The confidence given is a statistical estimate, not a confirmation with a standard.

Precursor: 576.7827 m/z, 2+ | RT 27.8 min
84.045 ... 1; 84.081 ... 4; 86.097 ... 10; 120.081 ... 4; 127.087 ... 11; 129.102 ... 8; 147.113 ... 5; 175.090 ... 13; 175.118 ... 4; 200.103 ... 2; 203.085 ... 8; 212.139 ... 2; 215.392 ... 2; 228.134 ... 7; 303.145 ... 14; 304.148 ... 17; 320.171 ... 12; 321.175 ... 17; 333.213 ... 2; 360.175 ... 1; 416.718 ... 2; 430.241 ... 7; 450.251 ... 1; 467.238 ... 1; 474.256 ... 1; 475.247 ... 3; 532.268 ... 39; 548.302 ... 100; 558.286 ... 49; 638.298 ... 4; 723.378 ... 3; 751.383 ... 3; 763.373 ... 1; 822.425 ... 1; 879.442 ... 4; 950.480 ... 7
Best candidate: AMAGALSTSESK
Confidence: almost certain
Other candidates: none
Modified residues: none
Calculated monoisotopic mass: 1151.5492 Da
Bond coverage: 6 of 11
Protein's organism: Mus musculus
Order not fixed by the main ion series: A1-M2, S7-S11
Assignments: 175.09 a2 | 86.10 immonium L/I | 203.09 b2 | 129.10 y1-H2O | 950.48 y10 | 147.11 y1 | 638.30 y6 | 879.44 y9 | 84.08 immonium K-NH3 | 751.38 y7 | 200.10 internal-AGA | 84.05 immonium E-H2O | 822.43 y8

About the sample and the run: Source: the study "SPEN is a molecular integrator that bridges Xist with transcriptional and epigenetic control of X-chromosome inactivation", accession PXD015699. The sample under study is from Mus musculus. Experimental condition: material: nuclear extract; extract: GFP-trap immunoprecipitate. Proteins were digested with trypsin. Precursors were fragmented using HCD; instrument: Q Exactive HF-X.